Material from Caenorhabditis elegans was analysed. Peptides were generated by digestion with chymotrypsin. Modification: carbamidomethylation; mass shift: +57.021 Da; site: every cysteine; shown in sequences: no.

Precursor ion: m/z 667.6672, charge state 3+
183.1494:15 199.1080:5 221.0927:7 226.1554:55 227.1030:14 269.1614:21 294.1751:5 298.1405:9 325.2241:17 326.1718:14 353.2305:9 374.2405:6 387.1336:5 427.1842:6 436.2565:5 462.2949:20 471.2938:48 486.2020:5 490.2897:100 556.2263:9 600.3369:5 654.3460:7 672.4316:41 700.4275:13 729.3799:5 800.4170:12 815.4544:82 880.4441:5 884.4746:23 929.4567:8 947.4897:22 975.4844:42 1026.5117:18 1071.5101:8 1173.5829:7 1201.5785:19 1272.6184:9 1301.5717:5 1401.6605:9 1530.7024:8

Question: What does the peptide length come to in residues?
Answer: 17 residues long.

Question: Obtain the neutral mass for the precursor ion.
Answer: 1999.980 Da. Working: subtract the proton mass 1.00728 from the m/z, then multiply by 3.

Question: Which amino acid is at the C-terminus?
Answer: Q = glutamine.

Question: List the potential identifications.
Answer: {"RPVHPIDCPEAEEPKVQ": "very strong"}

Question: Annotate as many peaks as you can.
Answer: 199.1080 = int(PE-CO); 226.1554 = int(PK); 227.1030 = int(PE); 294.1751 = b5^2+; 298.1405 = int(PEA); 325.2241 = int(PKV); 326.1718 = int(PID); 353.2305 = b3; 374.2405 = y3; 387.1336 = int(CPE); 427.1842 = int(PEAE); 462.2949 = a4; 471.2938 = y4; 486.2020 = int(PIDC); 490.2897 = b4; 556.2263 = int(PEAEE); 600.3369 = y5; 672.4316 = a6; 700.4275 = b6; 729.3799 = y6; 800.4170 = y7; 815.4544 = b7; 929.4567 = y8; 947.4897 = a8; 975.4844 = b8; 1026.5117 = y9; 1173.5829 = a10; 1201.5785 = b10; 1272.6184 = b11; 1301.5717 = y11; 1401.6605 = b12; 1530.7024 = b13

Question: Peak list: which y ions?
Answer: y3, y4, y5, y6, y7, y8, y9 and y11.

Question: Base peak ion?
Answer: The identity of the m/z 490.2897 peak is b4: the first 4 residues (RPVH), charge 1+.

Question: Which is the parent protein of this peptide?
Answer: Transcriptional regulatory protein (taco-1, Q965T4), residues 246 to 262.